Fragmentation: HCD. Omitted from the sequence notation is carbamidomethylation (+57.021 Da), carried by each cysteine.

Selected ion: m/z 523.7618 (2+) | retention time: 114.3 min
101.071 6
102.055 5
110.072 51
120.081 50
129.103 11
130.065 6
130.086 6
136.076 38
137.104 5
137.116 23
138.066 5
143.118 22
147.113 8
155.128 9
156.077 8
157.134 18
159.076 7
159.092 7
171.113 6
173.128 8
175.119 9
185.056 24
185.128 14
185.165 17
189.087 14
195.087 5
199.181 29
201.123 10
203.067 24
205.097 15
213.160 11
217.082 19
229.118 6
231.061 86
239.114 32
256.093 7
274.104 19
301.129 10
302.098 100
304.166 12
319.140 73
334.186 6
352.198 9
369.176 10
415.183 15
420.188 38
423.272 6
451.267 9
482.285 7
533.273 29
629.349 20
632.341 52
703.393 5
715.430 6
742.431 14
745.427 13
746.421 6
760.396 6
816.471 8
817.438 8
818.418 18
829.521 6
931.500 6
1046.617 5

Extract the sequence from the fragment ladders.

The precursor at m/z 523.7618, charge 2+, has a neutral mass of 1045.509 Da.

y ladder, starting at 19.018 for water plus a proton, read from the C-terminus:
y2 319.140: +300.122 = a gap that could be H + Y, or N + W
y3 420.188: +101.048 = T
y4 533.273: +113.085 = L/I
y5 632.341: +99.068 = V
y6 745.427: +113.086 = L/I
Step from the final y ion to the whole peptide (MH+): 301.09 = a gap that could be D + W

b ions in order from the N-terminus, measured from a proton (1.007):
b2 231.061: +230.054 = perhaps D + D
b3 302.098: +71.037 = A
b4 415.183: +113.085 = L/I

The steps fix {230.054}ALVLT{300.122}, where a mass stands for residues that they leave open. Mass does not tell L from I, so L stands for either.

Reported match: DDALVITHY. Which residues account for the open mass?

DD accounts for the 230.054 gap (calc. 230.054).
HY accounts for the 300.122 gap (calc. 300.122).
Total: 1045.508 Da calculated, 1045.509 Da from the precursor.

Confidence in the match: 99%
Fragment assignments: 302.098 b3, 231.061 b2, 319.140 y2, 632.341 y5, 110.072 imm. H, 420.188 y3, 136.076 imm. Y, 239.114 internal TH, 533.273 y4, 203.067 a2, 274.104 a3, 157.134 internal AL-28, 185.165 internal LV-28, 415.183 b4, 185.128 internal AL, 745.427 y6, 213.160 internal LV, 301.129 y2-18, 451.267 internal VITH, 352.198 internal ITH, 334.186 internal ITH-18